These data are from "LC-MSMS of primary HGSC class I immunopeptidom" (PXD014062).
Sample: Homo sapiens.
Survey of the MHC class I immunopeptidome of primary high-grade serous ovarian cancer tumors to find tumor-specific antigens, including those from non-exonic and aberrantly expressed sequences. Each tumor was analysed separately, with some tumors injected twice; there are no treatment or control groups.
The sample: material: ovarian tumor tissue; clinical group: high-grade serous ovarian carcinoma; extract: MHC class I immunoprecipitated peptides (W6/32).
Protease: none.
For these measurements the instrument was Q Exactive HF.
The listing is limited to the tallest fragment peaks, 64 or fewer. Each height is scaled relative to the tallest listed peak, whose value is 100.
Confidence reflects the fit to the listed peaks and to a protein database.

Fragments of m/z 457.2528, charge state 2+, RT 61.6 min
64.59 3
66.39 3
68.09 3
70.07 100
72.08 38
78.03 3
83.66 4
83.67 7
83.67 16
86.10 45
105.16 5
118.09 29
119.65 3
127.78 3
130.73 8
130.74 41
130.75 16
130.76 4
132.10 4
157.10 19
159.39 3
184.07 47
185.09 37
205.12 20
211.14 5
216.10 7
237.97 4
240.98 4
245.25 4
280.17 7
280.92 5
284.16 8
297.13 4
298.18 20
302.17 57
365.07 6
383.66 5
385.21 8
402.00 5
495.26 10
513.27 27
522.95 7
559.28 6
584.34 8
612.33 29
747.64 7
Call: SPISQVPSV
Assignment confidence: 99%
Lower-ranked matches: nothing close
Monoisotopic mass: 912.4916 Da; Mass error: -0.7 ppm; Bond coverage: 7 of 8; Protein match: Zinc finger FYVE domain-containing protein 16 (ZFYVE16, Q7Z3T8); Location: 939-947; Measured neutral mass: 912.491 Da
Fragment assignments: P immonium at 70.07 | V immonium at 72.08 | L/I immonium at 86.10 | y1 at 118.09 | a2 at 157.10 | b2 at 185.09 | y2 at 205.12 | int. PI at 211.14 | int. SQ at 216.10 | b3-H2O at 280.17 | y3-H2O at 284.16 | b3 at 298.18 | y3 at 302.17 | b4 at 385.21 | b5-H2O at 495.26 | b5 at 513.27 | a6 at 584.34 | b6 at 612.33